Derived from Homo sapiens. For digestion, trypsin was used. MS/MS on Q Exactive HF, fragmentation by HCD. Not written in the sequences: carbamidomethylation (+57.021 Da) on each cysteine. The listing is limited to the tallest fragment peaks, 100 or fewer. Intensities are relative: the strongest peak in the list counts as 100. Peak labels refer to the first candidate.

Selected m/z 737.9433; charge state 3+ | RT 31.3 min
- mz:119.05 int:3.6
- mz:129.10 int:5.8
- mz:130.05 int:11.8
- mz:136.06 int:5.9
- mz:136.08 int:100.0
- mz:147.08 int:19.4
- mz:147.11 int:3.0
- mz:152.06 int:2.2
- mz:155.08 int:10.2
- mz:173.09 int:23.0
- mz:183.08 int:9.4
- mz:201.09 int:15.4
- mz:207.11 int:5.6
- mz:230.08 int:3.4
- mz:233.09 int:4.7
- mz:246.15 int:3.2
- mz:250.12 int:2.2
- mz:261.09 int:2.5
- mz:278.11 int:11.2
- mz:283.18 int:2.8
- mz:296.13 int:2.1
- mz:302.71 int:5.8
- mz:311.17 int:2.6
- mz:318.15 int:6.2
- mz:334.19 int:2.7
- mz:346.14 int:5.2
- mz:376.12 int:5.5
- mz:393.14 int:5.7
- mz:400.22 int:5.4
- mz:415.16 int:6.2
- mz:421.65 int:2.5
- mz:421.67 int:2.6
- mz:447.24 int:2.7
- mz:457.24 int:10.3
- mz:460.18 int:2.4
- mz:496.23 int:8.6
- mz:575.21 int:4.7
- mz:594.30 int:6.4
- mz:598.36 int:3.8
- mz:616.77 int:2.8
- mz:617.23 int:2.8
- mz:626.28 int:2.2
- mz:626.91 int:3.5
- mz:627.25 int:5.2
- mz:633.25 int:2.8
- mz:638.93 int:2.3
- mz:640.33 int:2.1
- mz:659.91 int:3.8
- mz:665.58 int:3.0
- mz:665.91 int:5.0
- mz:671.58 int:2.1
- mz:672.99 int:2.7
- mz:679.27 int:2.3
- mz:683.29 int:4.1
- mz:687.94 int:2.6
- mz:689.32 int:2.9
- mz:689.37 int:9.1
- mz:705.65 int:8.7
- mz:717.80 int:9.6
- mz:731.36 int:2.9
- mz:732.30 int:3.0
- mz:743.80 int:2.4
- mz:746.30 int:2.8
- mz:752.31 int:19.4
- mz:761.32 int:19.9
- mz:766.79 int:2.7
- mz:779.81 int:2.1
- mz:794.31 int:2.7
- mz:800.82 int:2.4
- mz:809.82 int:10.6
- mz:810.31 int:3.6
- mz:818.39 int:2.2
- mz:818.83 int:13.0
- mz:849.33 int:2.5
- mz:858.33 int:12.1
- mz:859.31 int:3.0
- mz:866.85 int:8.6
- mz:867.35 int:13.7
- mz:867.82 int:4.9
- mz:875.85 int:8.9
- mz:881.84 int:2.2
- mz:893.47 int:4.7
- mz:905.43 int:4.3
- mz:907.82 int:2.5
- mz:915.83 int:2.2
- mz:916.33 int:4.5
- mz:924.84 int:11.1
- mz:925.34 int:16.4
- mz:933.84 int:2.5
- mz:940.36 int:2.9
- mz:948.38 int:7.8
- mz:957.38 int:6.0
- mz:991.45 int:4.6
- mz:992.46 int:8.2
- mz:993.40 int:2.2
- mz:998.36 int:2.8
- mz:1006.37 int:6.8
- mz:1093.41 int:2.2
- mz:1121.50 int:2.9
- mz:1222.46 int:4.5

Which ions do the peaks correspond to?
147.08 y(1)
246.15 y(2)
400.22 y(4)
457.24 y(5)
594.30 y(6)
731.36 y(7)
818.39 y(8)
905.43 y(9)
992.46 y(10)
1121.50 y(11)
683.29 y(13)²⁺
766.79 y(14)²⁺
810.31 y(15)²⁺
867.82 y(16)²⁺
924.84 y(17)²⁺
1006.37 y(18)²⁺
201.09 b(2)
130.05 y(1)-NH3
616.77 y(12)-H2O²⁺
717.80 y(14)-H3PO4²⁺
761.32 y(15)-H3PO4²⁺
818.83 y(16)-H3PO4²⁺
859.31 y(16)-NH3²⁺
875.85 y(17)-H3PO4²⁺
915.83 y(17)-H2O²⁺
916.33 y(17)-NH3²⁺
957.38 y(18)-H3PO4²⁺
183.08 b(2)-H2O
346.14 b(3)-H2O
460.18 b(4)-H2O
575.21 b(5)-H2O
173.09 a(2)
155.08 internal GP
230.08 internal ND
250.12 internal YN-CO
278.11 internal YN
311.17 internal GPGV
393.14 internal YND
136.08 Imm-Y
925.34 y(17)²⁺ M+1

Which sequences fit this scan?
EAYNDSS[Phospho]DEESSSHHGPGVQ (0.95)